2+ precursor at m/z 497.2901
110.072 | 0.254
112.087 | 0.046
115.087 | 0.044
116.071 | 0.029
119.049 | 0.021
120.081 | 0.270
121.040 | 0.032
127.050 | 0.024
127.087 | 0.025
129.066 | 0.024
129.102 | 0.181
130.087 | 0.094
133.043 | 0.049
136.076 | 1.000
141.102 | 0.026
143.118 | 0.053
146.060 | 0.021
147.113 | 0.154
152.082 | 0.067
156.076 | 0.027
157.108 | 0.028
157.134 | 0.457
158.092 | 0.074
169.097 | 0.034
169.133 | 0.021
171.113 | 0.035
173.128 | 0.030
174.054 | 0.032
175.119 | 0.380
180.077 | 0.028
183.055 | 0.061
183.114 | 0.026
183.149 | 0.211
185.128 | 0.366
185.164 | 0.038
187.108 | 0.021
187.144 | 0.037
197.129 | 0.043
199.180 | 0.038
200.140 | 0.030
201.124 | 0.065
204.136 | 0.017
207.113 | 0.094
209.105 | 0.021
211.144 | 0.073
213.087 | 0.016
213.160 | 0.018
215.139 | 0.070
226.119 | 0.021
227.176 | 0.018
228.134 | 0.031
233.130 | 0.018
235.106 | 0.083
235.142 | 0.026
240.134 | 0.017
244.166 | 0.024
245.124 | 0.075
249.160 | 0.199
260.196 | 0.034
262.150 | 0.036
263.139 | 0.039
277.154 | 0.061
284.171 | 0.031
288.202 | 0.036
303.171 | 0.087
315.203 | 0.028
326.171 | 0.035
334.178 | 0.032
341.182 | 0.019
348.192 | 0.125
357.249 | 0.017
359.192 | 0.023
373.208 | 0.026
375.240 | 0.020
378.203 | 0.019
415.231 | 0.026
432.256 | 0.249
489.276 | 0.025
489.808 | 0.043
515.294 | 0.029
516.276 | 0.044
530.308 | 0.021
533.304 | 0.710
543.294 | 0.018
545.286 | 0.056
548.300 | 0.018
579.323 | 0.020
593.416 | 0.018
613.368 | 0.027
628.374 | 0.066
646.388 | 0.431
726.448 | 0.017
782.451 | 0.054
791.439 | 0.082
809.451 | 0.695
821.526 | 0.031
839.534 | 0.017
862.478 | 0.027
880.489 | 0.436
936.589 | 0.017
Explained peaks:
175.119 → y1
262.150 → y2
432.256 → y4
533.304 → y5
646.388 → y6
809.451 → y7
880.489 → y8
185.128 → b2
348.192 → b3
157.108 → y1-H2O
158.092 → y1-NH3
245.124 → y2-NH3
415.231 → y4-NH3
515.294 → y5-H2O
516.276 → y5-NH3
628.374 → y6-H2O
791.439 → y7-H2O
862.478 → y8-H2O
157.134 → a2
143.118 → internal-GL-CO
171.113 → internal-GL
173.128 → internal-LS-CO
183.114 → internal-LS-H2O
187.144 → internal-LT-CO
197.129 → internal-LT-H2O
201.124 → internal-LS
207.113 → internal-AY-CO
215.139 → internal-LT
235.106 → internal-AY
249.160 → internal-YL-CO
277.154 → internal-YL
359.192 → internal-TGLS
378.203 → internal-YLT
112.087 → imm R-NH3
136.076 → imm Y
Interpretation: IAYLTGLSR (0.99)
Chemical formula: C45H76N12O13; Calculated monoisotopic mass: 992.5655 Da; Error: +0.2 ppm; Backbone bonds with an ion: 7 of 8; Neutral mass: 992.566 Da; Residues the ladder does not order: G6-L7

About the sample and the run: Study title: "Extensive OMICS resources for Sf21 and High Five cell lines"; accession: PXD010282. The study's record names Spodoptera frugiperda and Trichoplusia ni. Experimental condition: strain: Sf21; material: cells; extract: tryptic peptides, high pH reversed-phase prefractionated; method: MaxQuant Andromeda peak list, HCD FTMS. Peptides were produced with trypsin as the protease. Peaks come from MaxQuant's processed lists, in which most multiply charged fragments are given as 1+.